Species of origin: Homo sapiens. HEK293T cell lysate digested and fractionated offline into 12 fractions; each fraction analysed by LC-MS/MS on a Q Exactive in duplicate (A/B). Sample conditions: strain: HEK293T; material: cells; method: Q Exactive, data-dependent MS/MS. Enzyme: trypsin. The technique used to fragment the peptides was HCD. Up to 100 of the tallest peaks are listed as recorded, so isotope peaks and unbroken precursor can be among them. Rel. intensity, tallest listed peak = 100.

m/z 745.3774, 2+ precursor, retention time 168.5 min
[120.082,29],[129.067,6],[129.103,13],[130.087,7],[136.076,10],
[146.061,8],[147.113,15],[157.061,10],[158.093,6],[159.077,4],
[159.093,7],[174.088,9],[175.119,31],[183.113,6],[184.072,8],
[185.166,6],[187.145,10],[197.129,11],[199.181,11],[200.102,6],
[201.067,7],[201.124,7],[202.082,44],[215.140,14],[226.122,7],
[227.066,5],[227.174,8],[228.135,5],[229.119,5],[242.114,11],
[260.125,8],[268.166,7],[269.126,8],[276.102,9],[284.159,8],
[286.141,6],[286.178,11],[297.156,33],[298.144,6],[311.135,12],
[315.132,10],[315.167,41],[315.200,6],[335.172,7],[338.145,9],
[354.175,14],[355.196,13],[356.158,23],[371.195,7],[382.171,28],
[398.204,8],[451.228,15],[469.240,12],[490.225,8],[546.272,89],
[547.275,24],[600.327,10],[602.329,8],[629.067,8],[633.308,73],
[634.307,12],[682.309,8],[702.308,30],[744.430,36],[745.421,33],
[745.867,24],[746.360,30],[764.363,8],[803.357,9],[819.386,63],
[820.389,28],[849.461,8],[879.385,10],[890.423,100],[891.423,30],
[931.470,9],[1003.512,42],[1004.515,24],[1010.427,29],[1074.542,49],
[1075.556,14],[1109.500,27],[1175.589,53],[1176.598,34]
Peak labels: 147.113 [y1], 335.172 [y3], 546.272 [y5], 633.308 [y6], 819.386 [y7], 890.423 [y8], 1003.512 [y9], 1074.542 [y10], 1175.589 [y11], 202.082 [b2], 315.167 [b3], 129.103 [y1-H2O], 130.087 [y1-NH3], 184.072 [b2-H2O], 297.156 [b3-H2O], 298.144 [b3-NH3], 398.204 [b4-H2O], 469.240 [b5-H2O], 174.088 [a2], 183.113 [internal SI-H2O], 187.145 [internal IT-CO], 197.129 [internal IT-H2O], 201.124 [internal SI], 215.140 [internal IT], 268.166 [internal ITA-H2O], 269.126 [internal PNG], 286.178 [internal ITA], 356.158 [internal SPNG], 159.093 [immonium W], 547.275 [y5 13C], 634.307 [y6 13C], 820.389 [y7 13C], 891.423 [y8 13C], 1004.515 [y9 13C], 1176.598 [y11 13C]
Peptide: NSITALAWSPNGMK
ID confidence: 99%
Mods: none; Elemental formula: C65H104N18O20S; Explained intensity: 60%; Source protein: Tectonin beta-propeller repeat-containing protein 2 (TECPR2, O15040); Protein positions: 128-141; Species: Homo sapiens